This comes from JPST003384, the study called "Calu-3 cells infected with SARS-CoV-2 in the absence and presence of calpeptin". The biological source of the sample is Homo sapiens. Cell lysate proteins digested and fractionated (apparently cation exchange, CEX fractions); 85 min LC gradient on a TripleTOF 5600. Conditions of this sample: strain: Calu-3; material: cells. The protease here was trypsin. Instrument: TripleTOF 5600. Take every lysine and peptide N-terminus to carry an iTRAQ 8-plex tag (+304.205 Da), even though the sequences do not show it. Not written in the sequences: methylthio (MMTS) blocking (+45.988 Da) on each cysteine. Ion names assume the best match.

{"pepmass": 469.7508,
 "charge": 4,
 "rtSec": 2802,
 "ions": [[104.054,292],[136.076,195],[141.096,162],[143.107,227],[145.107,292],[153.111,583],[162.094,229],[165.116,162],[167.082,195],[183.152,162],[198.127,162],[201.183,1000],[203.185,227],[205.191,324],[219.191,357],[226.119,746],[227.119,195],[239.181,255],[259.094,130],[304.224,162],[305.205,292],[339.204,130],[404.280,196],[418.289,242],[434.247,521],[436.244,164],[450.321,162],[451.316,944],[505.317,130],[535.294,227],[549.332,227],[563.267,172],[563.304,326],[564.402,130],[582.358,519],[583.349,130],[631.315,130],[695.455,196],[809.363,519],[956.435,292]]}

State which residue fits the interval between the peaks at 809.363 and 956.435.
Between the peaks lies a gap of 147.072, matching phenylalanine (F), for which the residue mass is 147.068.

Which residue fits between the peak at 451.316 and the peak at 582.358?
The spacing comes out at 131.042. That corresponds to methionine (M), residue mass 131.040.

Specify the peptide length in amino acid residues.
Residue count: 10.

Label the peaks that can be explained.
451.316 y1
582.358 y2
695.455 y3
434.247 b1
563.304 b2
809.363 b4
956.435 b5
535.294 a2
339.204 int PQL
104.054 M immonium

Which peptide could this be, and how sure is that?
EEMDFPQLMK (secure)